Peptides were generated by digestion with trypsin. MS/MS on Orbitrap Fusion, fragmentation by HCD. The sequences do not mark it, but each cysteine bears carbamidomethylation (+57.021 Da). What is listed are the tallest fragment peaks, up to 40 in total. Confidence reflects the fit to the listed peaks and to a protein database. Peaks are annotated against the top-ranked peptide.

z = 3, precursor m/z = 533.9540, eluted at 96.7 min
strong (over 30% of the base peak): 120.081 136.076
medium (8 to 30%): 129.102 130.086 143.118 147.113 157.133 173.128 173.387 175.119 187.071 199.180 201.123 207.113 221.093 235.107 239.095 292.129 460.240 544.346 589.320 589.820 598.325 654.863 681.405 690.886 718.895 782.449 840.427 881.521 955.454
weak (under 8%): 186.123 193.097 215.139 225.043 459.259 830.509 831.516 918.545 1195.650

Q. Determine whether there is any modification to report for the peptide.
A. No, there is none to report.

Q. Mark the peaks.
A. y(1) +K at 147.113; y(5) at 544.346; y(6) +H at 681.405; y(7) +T at 782.449; y(8) +V at 881.521; y(11) +ENA at 1195.650; y(11)(2+) at 598.325; y(12)(2+) +I at 654.863; y(14)(2+) +GA at 718.895; b(2) +YG at 221.093; b(3) +A at 292.129; y(1)-H2O at 129.102; y(1)-NH3 at 130.086; y(11)-H2O(2+) at 589.320; y(11)-NH3(2+) at 589.820; a(2) at 193.097; VT-CO internal at 173.128; VT internal at 201.123; Imm-Y at 136.076

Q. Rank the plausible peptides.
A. YGAIENAVTHNGLLK (prob. 0.99)

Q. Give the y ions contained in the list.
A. y1, y5, y6, y7, y8, y11, y12 and y14.

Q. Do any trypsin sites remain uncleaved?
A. Zero.